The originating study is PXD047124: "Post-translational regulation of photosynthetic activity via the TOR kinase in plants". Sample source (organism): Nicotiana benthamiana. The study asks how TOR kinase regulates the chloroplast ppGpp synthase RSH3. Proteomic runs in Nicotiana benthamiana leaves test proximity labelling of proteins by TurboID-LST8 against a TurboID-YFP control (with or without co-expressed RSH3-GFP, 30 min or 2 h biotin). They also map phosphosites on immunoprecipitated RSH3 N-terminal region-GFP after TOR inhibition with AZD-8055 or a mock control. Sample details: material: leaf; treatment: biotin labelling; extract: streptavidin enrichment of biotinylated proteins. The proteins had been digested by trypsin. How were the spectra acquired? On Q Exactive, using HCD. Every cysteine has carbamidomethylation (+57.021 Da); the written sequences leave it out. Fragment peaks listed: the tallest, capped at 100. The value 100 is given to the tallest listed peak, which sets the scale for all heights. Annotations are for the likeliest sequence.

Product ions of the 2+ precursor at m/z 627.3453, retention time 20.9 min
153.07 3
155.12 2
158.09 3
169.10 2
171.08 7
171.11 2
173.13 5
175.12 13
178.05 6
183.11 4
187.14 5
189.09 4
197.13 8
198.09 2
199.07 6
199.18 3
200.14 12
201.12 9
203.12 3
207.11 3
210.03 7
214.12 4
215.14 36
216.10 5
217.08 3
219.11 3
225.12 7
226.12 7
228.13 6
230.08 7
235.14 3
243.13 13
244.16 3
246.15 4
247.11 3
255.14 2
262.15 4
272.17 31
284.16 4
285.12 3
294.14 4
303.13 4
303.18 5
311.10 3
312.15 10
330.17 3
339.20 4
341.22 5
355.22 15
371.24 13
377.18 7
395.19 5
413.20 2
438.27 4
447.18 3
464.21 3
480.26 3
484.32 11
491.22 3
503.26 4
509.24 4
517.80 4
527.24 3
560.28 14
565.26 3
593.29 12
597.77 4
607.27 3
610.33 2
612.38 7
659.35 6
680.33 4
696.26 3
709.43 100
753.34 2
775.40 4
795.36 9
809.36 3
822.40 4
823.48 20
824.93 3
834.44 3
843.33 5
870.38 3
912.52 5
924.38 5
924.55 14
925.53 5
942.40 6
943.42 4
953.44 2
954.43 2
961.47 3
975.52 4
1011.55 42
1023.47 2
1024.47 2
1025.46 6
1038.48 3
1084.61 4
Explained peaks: 175.12 = y1, 272.17 = y2, 371.24 = y3, 484.32 = y4, 612.38 = y5, 709.43 = y6, 355.22 = y6++, 823.48 = y7, 1011.55 = y9, 243.13 = b2, 330.17 = b3, 158.09 = y1-NH3, 255.14 = y2-NH3, 225.12 = b2-H2O, 312.15 = b3-H2O, 413.20 = b4-H2O, 527.24 = b5-H2O, 753.34 = b7-NH3, 215.14 = a2, 171.08 = internal ST-H2O, 173.13 = internal LS-CO, 183.11 = internal LS-H2O, 189.09 = internal ST, 197.13 = internal VP, 198.09 = internal TN-H2O, 201.12 = internal LS, 216.10 = internal TN, 226.12 = internal PQ, 285.12 = internal STN-H2O, 303.13 = internal STN, 339.20 = internal PQL, 341.22 = internal QLV, 438.27 = internal PQLV
Assignment: ELSTNPQLVPR
ID confidence: almost certain
Mods: none
Molecular formula: C54H92N16O18
Calculated monoisotopic mass: 1252.6776 Da
Precursor mass error: -1.2 ppm
Explained intensity: 58%
Order not shown by the fragments: E1-L2
Probably co-isolated: NNYRNAHSATTWSGQYVGGAEAR [z=4] - 246.15 = y2, 503.26 = y5, 560.28 = y6, 659.35 = y7, 822.40 = y8